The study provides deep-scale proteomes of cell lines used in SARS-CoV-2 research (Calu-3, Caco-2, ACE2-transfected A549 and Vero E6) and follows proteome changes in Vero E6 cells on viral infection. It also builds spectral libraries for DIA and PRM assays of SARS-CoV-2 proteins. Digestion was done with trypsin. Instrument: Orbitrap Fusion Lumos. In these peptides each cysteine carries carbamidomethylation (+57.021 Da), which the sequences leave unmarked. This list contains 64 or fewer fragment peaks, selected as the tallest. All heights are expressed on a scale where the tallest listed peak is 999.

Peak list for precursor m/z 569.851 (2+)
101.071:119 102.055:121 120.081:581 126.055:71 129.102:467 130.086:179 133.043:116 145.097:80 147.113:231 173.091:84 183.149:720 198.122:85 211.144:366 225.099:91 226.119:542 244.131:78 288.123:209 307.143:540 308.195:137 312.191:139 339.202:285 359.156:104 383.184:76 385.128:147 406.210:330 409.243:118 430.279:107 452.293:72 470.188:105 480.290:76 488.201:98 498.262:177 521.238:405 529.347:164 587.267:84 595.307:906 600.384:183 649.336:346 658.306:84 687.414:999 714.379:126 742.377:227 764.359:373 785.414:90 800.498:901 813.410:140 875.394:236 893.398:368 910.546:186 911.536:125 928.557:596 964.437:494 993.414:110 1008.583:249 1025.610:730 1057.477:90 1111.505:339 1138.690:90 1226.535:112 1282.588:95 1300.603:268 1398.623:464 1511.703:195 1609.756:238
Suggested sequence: LPQISAVLAAR [almost certain, 99%]
Chemical formula: C51H91N15O14; Calculated mass: 1137.6870 Da; Matched intensity: 35%; Cleavages seen: 7 of 10; Observed mass: 1137.687 Da; Stretches of unproven order: L8-R11
Identified fragments: immonium Q at 101.071, a2 at 183.149, b2 at 211.144, b3 at 339.202, y4 at 430.279, y5 at 529.347, y6 at 600.384, y7 at 687.414, y8 at 800.498, y9-H2O at 910.546, y9-NH3 at 911.536, y9 at 928.557, y10-NH3 at 1008.583, y10 at 1025.610, precursor at 1138.690